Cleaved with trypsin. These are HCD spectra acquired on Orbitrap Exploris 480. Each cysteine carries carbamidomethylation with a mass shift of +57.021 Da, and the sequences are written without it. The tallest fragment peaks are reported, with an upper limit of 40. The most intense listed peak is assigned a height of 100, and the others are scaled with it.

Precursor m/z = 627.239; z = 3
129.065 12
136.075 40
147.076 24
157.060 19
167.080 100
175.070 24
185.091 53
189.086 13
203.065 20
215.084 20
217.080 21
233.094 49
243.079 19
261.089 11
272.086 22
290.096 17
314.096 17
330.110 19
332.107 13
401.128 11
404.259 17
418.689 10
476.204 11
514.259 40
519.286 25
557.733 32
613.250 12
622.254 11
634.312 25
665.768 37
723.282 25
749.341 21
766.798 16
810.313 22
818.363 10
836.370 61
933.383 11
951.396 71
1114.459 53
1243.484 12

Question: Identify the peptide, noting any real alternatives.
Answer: {"EMSSDSEYDSDDDRTK": 0.99}

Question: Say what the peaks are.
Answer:
404.259 y3+
519.286 y4+
634.312 y5+
749.341 y6+
836.370 y7+
418.689 y7++
951.396 y8+
476.204 y8++
1114.459 y9+
557.733 y9++
622.254 y10++
665.768 y11++
723.282 y12++
766.798 y13++
810.313 y14++
261.089 b2+
818.363 y7-H2O+
933.383 y8-H2O+
613.250 y10-H2O++
243.079 b2-H2O+
330.110 b3-H2O+
233.094 a2+
147.076 int. SS-CO
157.060 int. SS-H2O
175.070 int. SS
189.086 int. SE-CO
203.065 int. SD
217.080 int. SE
272.086 int. SSD-H2O
290.096 int. SSD
314.096 int. DSE-H2O
332.107 int. DSE
136.075 Y immonium

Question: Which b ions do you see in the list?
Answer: b2.

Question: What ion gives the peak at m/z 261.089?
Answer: That peak, m/z 261.089, is b2+: the first 2 residues (EM), charge 1+.